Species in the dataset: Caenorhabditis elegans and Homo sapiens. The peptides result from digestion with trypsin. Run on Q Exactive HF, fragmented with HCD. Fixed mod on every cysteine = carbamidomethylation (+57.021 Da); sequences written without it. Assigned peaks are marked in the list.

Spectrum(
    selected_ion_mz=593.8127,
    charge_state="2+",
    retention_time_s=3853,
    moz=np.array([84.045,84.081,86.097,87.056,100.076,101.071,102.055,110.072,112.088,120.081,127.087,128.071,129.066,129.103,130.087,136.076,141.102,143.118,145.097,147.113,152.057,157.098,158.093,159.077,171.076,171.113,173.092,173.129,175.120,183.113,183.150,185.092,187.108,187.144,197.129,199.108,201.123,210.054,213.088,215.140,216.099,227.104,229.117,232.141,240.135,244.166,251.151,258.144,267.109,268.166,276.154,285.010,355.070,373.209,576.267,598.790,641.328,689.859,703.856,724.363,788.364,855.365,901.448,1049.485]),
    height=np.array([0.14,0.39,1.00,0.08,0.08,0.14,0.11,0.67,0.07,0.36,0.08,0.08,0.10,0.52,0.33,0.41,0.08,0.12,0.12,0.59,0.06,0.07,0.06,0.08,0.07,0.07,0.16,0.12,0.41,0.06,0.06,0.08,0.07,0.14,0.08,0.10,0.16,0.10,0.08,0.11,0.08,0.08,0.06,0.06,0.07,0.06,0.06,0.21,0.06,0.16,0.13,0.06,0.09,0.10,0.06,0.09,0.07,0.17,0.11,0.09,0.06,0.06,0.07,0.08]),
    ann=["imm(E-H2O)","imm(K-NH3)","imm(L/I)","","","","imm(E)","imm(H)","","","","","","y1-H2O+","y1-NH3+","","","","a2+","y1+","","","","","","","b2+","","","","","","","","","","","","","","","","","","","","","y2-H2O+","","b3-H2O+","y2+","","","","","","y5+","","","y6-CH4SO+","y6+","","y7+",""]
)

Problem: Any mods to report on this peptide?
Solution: Yes. On the peptide: oxidation on M5.

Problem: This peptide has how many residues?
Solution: 10 amino acid residues.

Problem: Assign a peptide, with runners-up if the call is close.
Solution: ATLLM[+15.9949]HLDEK (99%)

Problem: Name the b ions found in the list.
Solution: b2.

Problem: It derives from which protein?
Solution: HECT-type E3 ubiquitin transferase (eel-1, U4PBY0, Caenorhabditis elegans), residues 1008 to 1017.

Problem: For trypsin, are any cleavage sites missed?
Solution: No.

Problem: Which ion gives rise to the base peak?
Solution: What appears at m/z 86.097 is imm(L/I), namely the immonium ion of leucine or isoleucine.